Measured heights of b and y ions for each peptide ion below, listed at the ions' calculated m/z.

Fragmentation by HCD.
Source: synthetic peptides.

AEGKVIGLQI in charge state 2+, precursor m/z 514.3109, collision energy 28
768.461   999 <b8>
655.377   599 <b7>
201.087   589 <b2>
598.356   440 <b6>
827.535   400 <y8>
132.102   370 <y1>
260.160   370 <y2>
896.520   300 <b9>
485.272   200 <b5>
384.734   180 <b8²⁺>
448.764   160 <b9²⁺>
386.203   90 <b4>
543.350   60 <y5>
430.266   50 <y4>
258.108   30 <b3>
328.192   30 <b7²⁺>
373.245   20 <y3>
770.513   20 <y7>
956.578   20 <y9>
642.419   10 <y6>

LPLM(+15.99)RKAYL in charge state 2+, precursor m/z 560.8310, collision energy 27
504.289   999 <y8²⁺>
495.284   330 <b8²⁺>
910.518   130 <y7>
295.165   100 <y2>
413.752   100 <b7²⁺>
1007.571   100 <y8>
211.144   90 <b2>
826.497   90 <b7>
455.763   80 <y7²⁺>
755.460   50 <b6>
797.434   40 <y6>
132.102   30 <y1>
494.297   30 <y4>

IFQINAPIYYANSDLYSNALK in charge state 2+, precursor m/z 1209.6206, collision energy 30
389.218   999 <b3>
1731.859   490 <y15>
687.382   410 <b6>
1195.595   310 <y11>
1358.659   260 <y12>
261.160   250 <b2>
1521.722   230 <y13>
532.309   210 <y5>
808.456   190 <y7>
1124.558   190 <y10>
695.372   180 <y6>
1010.515   130 <y9>
502.302   100 <b4>
923.483   80 <y8>
445.277   70 <y4>
616.345   70 <b5>
1802.896   70 <y16>
260.197   50 <y2>
866.433   50 <y15²⁺>
1916.939   50 <y17>
331.234   40 <y3>
1634.806   40 <y14>
147.113   30 <y1>
784.435   30 <b7>
897.519   20 <b8>
1060.583   10 <b9>

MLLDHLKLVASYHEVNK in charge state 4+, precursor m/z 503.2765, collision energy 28
589.325   999 <y15³⁺>
627.019   749 <y16³⁺>
513.288   170 <y13³⁺>
551.630   160 <y14³⁺>
245.132   140 <b2>
583.983   100 <b15³⁺>
947.458   100 <y8>
626.326   90 <y5>
644.356   90 <y11²⁺>
313.666   70 <y5²⁺>
489.267   70 <y4>
826.941   70 <y14²⁺>
147.113   60 <y1>
261.156   60 <y2>
438.714   60 <y7²⁺>
580.309   60 <y10²⁺>
876.421   60 <y7>
474.233   50 <y8²⁺>
700.898   50 <y12²⁺>
523.767   40 <y9²⁺>
360.224   30 <y3>
769.428   30 <y13²⁺>
789.389   30 <y6>
1046.526   30 <y9>
467.601   10 <y12³⁺>
610.302   10 <b5>
621.998   10 <b16³⁺>
761.416   10 <b13²⁺>

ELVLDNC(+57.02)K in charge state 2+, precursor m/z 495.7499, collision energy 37
536.213   999 <y4>
649.297   919 <y5>
307.143   839 <y2>
421.186   649 <y3>
243.134   519 <b2>
748.366   360 <y6>
147.113   170 <y1>
325.152   60 <y5²⁺>
342.202   20 <b3>
861.450   20 <y7>

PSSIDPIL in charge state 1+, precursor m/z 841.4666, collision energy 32
500.235   999 <b5>
342.239   400 <y3>
272.124   240 <b3>
185.092   200 <b2>
457.266   150 <y4>
710.372   150 <b7>
385.208   110 <b4>
597.288   80 <b6>
245.186   50 <y2>

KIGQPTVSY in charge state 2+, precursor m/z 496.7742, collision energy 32
182.081   999 <y1>
269.113   999 <y2>
724.435   509 <b7>
811.467   240 <b8>
625.367   200 <b6>
427.266   180 <b4>
566.282   170 <y5>
313.187   70 <b6²⁺>
368.182   30 <y3>
406.237   30 <b8²⁺>
524.319   30 <b5>
242.186   20 <b2>

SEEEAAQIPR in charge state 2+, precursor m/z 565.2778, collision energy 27
217.082   999 <b2>
272.172   929 <y2>
655.389   919 <y6>
913.474   899 <y8>
584.352   829 <y5>
784.431   689 <y7>
513.314   480 <y4>
385.256   400 <y3>
346.124   340 <b3>
475.167   190 <b4>
546.204   120 <b5>
617.241   90 <b6>
858.384   90 <b8>
457.241   80 <y8²⁺>
745.300   80 <b7>
175.119   60 <y1>
328.198   30 <y6²⁺>
292.679   10 <y5²⁺>

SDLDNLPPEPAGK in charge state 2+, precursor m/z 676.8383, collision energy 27
695.372   999 <y7>
658.304   200 <b6>
372.224   140 <y4>
203.066   60 <b2>
545.220   60 <b5>
598.320   60 <y6>
1037.526   60 <y10>
808.456   50 <y8>
922.499   50 <y9>
431.177   40 <b4>
316.150   30 <b3>
147.113   20 <y1>
981.452   20 <b9>
1150.610   20 <y11>
204.134   10 <y2>